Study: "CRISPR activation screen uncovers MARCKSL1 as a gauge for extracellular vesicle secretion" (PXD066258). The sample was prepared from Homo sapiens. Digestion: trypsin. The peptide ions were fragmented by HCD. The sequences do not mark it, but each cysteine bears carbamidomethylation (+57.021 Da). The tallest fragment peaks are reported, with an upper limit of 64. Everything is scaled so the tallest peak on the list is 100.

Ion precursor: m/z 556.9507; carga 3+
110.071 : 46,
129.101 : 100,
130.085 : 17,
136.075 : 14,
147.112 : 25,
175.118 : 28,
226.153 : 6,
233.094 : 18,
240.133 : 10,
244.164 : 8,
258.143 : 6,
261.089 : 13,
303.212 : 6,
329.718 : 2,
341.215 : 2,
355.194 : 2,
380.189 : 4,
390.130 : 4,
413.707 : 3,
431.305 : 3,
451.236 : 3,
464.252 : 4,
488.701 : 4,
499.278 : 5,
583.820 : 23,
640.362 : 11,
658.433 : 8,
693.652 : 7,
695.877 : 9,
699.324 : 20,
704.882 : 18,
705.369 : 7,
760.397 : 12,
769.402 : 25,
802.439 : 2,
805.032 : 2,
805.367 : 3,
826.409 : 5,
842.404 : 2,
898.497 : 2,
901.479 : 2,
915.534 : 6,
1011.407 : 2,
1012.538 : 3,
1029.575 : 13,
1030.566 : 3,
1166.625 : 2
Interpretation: MEELHNQEVQKRK [confident, 99%]
Modified residues: none; Elemental formula: C69H117N23O23S; Theoretical neutral mass: 1667.8413 Da; Mass error: -6.6 ppm; Intensity explained: 72%; Bond coverage: 10 of 12; Organism: Homo sapiens; Neutral mass: 1667.830 Da; Order taken from the database: Q7-E8, V9-Q10
Peak identities: 147.112 = y1; 303.212 = y2; 431.305 = y3; 658.433 = y5; 329.718 = y5++; 915.534 = y7; 1029.575 = y8; 1166.625 = y9; 583.820 = y9++; 640.362 = y10++; 704.882 = y11++; 769.402 = y12++; 261.089 = b2; 390.130 = b3; 1011.407 = b8; 129.101 = y1-H2O; 130.085 = y1-NH3; 898.497 = y7-NH3; 1012.538 = y8-NH3; 695.877 = y11-H2O++; 760.397 = y12-H2O++; 233.094 = a2; 380.189 = int(ELH); 110.071 = H immonium